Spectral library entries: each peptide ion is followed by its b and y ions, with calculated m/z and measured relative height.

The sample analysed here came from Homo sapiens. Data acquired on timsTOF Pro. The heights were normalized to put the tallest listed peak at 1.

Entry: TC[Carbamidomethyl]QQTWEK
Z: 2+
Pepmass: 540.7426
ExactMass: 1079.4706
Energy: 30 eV
| No. | m/z | intensité | attribution |
| ---: | ---: | ---: | ---: |
| 1 | 462.235 | 0.79 | y3 |
| 2 | 518.203 | 0.63 | b4 |
| 3 | 563.282 | 1.00 | y4 |
| 4 | 619.250 | 0.44 | b5 |
| 5 | 691.341 | 0.72 | y5 |
| 6 | 805.330 | 0.56 | b6 |
| 7 | 819.400 | 0.75 | y6 |
| 8 | 979.430 | 0.56 | y7 |
$$$$

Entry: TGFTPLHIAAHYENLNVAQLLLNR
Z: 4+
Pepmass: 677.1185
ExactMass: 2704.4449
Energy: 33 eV
| No. | m/z | intensité | attribution |
| ---: | ---: | ---: | ---: |
| 1 | 306.145 | 0.36 | b3 |
| 2 | 402.246 | 0.32 | y3 |
| 3 | 407.193 | 0.50 | b4 |
| 4 | 515.330 | 0.62 | y4 |
| 5 | 573.806 | 0.33 | b11(2+) |
| 6 | 617.329 | 0.24 | b6 |
| 7 | 628.414 | 0.35 | y5 |
| 8 | 756.473 | 0.34 | y6 |
| 9 | 776.881 | 0.37 | b14(2+) |
| 10 | 827.510 | 0.10 | y7 |
| 11 | 833.423 | 0.40 | b15(2+) |
| 12 | 867.472 | 0.22 | b8 |
| 13 | 890.444 | 1.00 | b16(2+) |
| 14 | 926.578 | 0.27 | y8 |
| 15 | 939.979 | 0.32 | b17(2+) |
| 16 | 975.497 | 0.30 | b18(2+) |
| 17 | 1438.711 | 0.17 | b13 |
$$$$

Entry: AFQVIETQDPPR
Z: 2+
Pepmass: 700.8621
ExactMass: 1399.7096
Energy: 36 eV
| No. | m/z | intensité | attribution |
| ---: | ---: | ---: | ---: |
| 1 | 347.171 | 1.00 | b3 |
| 2 | 369.224 | 0.65 | y3 |
| 3 | 842.400 | 0.71 | y7 |
| 4 | 955.484 | 0.38 | y8 |
| 5 | 1054.553 | 0.46 | y9 |
$$$$

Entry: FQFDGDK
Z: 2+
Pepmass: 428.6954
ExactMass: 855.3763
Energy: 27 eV
| No. | m/z | intensité | attribution |
| ---: | ---: | ---: | ---: |
| 1 | 276.134 | 1.00 | b2 |
| 2 | 319.161 | 0.81 | y3 |
| 3 | 434.188 | 0.63 | y4 |
| 4 | 581.257 | 0.94 | y5 |
| 5 | 709.315 | 0.06 | y6 |
$$$$

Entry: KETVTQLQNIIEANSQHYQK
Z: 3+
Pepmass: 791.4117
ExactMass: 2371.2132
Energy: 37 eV
| No. | m/z | intensité | attribution |
| ---: | ---: | ---: | ---: |
| 1 | 344.187 | 1.00 | b6(2+) |
| 2 | 458.261 | 0.27 | b4 |
| 3 | 488.236 | 0.56 | y8(2+) |
| 4 | 521.780 | 0.69 | b9(2+) |
| 5 | 552.757 | 0.64 | y9(2+) |
| 6 | 575.294 | 0.36 | y4 |
| 7 | 578.322 | 0.63 | b10(2+) |
| 8 | 609.299 | 0.46 | y10(2+) |
| 9 | 665.841 | 0.40 | y11(2+) |
| 10 | 687.367 | 0.43 | b6 |
| 11 | 790.384 | 0.42 | y6 |
| 12 | 904.427 | 0.33 | y7 |
| 13 | 928.510 | 0.15 | b8 |
| 14 | 975.464 | 0.40 | y8 |
| 15 | 1042.553 | 0.46 | b9 |
| 16 | 1058.045 | 0.34 | y18(2+) |
| 17 | 1104.507 | 0.41 | y9 |
| 18 | 1155.637 | 0.23 | b10 |
| 19 | 1217.591 | 0.31 | y10 |
| 20 | 1268.721 | 0.20 | b11 |
| 21 | 1397.763 | 0.70 | b12 |
$$$$

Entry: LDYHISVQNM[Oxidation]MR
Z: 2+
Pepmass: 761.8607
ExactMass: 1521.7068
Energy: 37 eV
| No. | m/z | intensité | attribution |
| ---: | ---: | ---: | ---: |
| 1 | 529.241 | 1.00 | b4 |
| 2 | 642.325 | 0.51 | b5 |
| 3 | 695.296 | 0.56 | y5 |
| 4 | 729.357 | 0.40 | b6 |
| 5 | 794.365 | 0.95 | y6 |
| 6 | 828.425 | 0.68 | b7 |
| 7 | 881.397 | 0.81 | y7 |
| 8 | 994.481 | 0.23 | y8 |
| 9 | 1070.526 | 0.28 | b9 |
$$$$

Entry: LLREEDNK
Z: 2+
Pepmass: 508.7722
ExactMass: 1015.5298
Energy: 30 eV
| No. | m/z | intensité | attribution |
| ---: | ---: | ---: | ---: |
| 1 | 261.156 | 0.28 | y2 |
| 2 | 383.277 | 0.33 | b3 |
| 3 | 634.268 | 0.07 | y5 |
| 4 | 641.362 | 0.26 | b5 |
| 5 | 756.389 | 1.00 | b6 |
| 6 | 790.369 | 0.29 | y6 |
| 7 | 870.432 | 0.09 | b7 |
| 8 | 903.453 | 0.28 | y7 |
$$$$

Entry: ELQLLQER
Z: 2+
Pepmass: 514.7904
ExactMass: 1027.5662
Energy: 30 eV
| No. | m/z | intensité | attribution |
| ---: | ---: | ---: | ---: |
| 1 | 304.162 | 0.35 | y2 |
| 2 | 371.193 | 0.62 | b3 |
| 3 | 484.277 | 0.24 | b4 |
| 4 | 545.304 | 0.68 | y4 |
| 5 | 597.361 | 0.37 | b5 |
| 6 | 786.447 | 1.00 | y6 |
| 7 | 899.531 | 0.30 | y7 |
$$$$